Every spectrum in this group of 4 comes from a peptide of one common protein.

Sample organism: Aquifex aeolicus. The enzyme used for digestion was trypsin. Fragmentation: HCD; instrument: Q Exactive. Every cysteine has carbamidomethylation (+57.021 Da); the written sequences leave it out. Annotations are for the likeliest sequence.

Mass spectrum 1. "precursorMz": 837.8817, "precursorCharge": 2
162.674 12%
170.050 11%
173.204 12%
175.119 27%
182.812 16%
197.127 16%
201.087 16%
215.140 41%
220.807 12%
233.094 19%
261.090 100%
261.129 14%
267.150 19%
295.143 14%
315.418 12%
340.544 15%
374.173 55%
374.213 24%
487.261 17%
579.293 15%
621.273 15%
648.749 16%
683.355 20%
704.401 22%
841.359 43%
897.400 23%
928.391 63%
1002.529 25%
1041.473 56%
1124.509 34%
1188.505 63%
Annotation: 621.27 = y5, 841.36 = y7, 928.39 = y8, 1041.47 = y9, 1188.51 = y10, 261.09 = b2, 374.17 = b3, 487.26 = b4, 1124.51 = y10-CH4SO, 233.09 = a2, 261.13 = int IM[Oxidation], 374.21 = int LIM[Oxidation]
First choice: MELIM[Oxidation]LSGYSEEEK
Estimated probability: 0.99
Other candidates: n/a

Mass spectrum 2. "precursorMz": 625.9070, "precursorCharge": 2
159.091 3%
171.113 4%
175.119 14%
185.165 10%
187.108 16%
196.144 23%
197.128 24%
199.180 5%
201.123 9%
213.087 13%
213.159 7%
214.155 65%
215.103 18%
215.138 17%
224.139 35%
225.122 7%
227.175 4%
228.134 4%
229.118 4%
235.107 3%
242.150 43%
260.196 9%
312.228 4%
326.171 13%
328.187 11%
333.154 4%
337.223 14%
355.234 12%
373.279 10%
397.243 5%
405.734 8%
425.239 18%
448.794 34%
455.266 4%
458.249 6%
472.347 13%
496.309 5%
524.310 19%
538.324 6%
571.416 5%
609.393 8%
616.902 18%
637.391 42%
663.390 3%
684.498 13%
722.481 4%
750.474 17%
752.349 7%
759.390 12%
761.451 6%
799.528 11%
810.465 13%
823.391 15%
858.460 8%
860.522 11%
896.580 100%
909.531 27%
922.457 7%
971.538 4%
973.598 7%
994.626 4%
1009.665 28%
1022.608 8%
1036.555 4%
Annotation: 260.20 = y2, 373.28 = y3, 472.35 = y4, 571.42 = y5, 684.50 = y6, 799.53 = y7, 896.58 = y8, 448.79 = y8²⁺, 1009.67 = y9, 242.15 = b2, 355.23 = b3, 224.14 = b2-H2O, 225.12 = b2-NH3, 337.22 = b3-H2O, 761.45 = b7-H2O, 860.52 = b8-H2O, 973.60 = b9-H2O, 214.16 = a2, 616.90 = parent-H2O²⁺, 185.17 = int LV-CO, 199.18 = int II-CO, 201.12 = int DL-CO, 213.09 = int PD, 213.16 = int LV, 227.18 = int II, 229.12 = int DL, 312.23 = int LVV, 326.17 = int IPD, 425.24 = int PDLV, 524.31 = int PDLVV, 637.39 = int PDLVVL
First choice: QIIPDLVVLIK
Estimated probability: 0.99
Other candidates: n/a
Looks chimeric with: DVLVAFM[Oxidation]PWR, 2+, precursor 625.32. Ions: 175.12 = y1, 215.10 = b2, 328.19 = b3, 458.25 = y3, 752.35 = y5, 823.39 = y6, 922.46 = y7

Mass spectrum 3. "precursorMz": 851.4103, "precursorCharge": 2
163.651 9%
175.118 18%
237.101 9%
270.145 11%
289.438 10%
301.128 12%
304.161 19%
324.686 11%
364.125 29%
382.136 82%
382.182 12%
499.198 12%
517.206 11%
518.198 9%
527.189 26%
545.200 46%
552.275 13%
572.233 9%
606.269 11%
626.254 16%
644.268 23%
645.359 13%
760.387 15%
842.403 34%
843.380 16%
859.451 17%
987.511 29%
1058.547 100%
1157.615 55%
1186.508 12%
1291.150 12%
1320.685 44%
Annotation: 175.12 = y1, 304.16 = y2, 645.36 = y5, 760.39 = y6, 859.45 = y7, 987.51 = y8, 1058.55 = y9, 1157.62 = y10, 1320.69 = y11, 382.14 = b3, 545.20 = b4, 644.27 = b5, 364.13 = b3-H2O, 527.19 = b4-H2O, 626.25 = b5-H2O, 517.21 = a4, 842.40 = parent-H2O²⁺, 301.13 = int HY
First choice: EDHYVAQVDVIEER
Estimated probability: 0.99
Other candidates: n/a

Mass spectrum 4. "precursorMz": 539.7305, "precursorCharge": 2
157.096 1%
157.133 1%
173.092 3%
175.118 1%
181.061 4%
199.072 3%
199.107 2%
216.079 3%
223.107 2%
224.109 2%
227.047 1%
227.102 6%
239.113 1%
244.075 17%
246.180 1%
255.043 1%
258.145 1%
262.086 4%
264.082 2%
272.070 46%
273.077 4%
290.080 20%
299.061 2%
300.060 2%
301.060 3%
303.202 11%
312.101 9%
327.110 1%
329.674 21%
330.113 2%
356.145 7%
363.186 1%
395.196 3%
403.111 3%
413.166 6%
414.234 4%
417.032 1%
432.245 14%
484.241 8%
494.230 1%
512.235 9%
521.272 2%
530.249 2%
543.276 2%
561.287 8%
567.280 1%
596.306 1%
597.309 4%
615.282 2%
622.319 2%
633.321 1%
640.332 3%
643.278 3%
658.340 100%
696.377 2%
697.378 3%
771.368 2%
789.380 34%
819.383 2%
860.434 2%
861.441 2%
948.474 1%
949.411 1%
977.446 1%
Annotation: 246.18 = y2, 303.20 = y3, 432.25 = y4, 561.29 = y5, 658.34 = y6, 329.67 = y6²⁺, 789.38 = y7, 395.20 = y7²⁺, 949.41 = y8, 290.08 = b2, 414.23 = y4-H2O, 543.28 = y5-H2O, 640.33 = y6-H2O, 771.37 = y7-H2O, 272.07 = b2-H2O, 403.11 = b3-H2O, 262.09 = a2, 157.10 = int GV, 199.11 = int PE-CO, 227.10 = int PE, 356.15 = int PEE, 413.17 = int PEEG, 512.24 = int PEEGV
First choice: ECMPEEGVK
Estimated probability: 0.99
Other candidates: n/a

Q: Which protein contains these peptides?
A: Lon protease (lon, O66605).

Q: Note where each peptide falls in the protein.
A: EDHYVAQVDVIEER (113-126), QIIPDLVVLIK (157-167), ECMPEEGVK (273-281), MELIMLSGYSEEEK (500-513).

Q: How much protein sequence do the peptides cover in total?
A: 6%, that is 48 of 795 residues.